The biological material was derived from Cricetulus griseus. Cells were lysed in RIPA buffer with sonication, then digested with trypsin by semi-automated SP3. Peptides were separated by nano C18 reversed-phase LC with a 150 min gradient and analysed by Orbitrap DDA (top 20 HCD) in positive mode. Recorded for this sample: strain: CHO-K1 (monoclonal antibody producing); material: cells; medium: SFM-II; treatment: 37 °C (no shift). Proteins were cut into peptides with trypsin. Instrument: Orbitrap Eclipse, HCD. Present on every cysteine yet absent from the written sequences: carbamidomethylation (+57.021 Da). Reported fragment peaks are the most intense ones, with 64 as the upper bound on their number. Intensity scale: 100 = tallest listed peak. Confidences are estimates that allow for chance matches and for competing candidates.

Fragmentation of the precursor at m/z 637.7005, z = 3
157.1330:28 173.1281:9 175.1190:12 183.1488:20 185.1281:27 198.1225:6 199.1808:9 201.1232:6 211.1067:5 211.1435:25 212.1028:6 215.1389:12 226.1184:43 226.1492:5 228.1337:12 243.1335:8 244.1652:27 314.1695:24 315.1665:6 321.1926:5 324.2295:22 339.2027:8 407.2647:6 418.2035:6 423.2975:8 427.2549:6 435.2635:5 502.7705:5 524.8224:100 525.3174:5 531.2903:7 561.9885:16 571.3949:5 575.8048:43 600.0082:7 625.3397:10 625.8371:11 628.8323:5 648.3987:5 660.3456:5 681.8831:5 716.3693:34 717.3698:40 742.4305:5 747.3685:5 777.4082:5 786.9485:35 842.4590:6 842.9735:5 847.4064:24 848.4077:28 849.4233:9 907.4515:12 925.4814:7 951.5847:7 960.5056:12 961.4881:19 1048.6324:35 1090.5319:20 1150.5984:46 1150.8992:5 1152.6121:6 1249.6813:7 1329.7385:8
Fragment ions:
244.1652  y2 +PK
925.4814  y8
1150.5984  y10 +PQ
575.8048  y10++
1249.6813  y11 +V
625.3397  y11++
681.8831  y12++ +I
786.9485  y14++ +PL
600.0082  y16+++ +PQ
211.1435  b2 +LP
339.2027  b3 +Q
842.4590  y15-NH3++
321.1926  b3-H2O
183.1488  a2
324.2295  int(PLI)
423.2975  int(PLIV)
625.8371  y11++ M+1
Match: LPQPLIVPQCHTVLAPK (0.90)
Chemical formula: C88H147N23O22S; Theoretical neutral mass: 1910.0812 Da; Precursor error: -0.8 ppm; Bonds covered: 8 of 16; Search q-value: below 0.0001; Order taken from the database: P4-L5, P8-Q9, C10-A15, P16-K17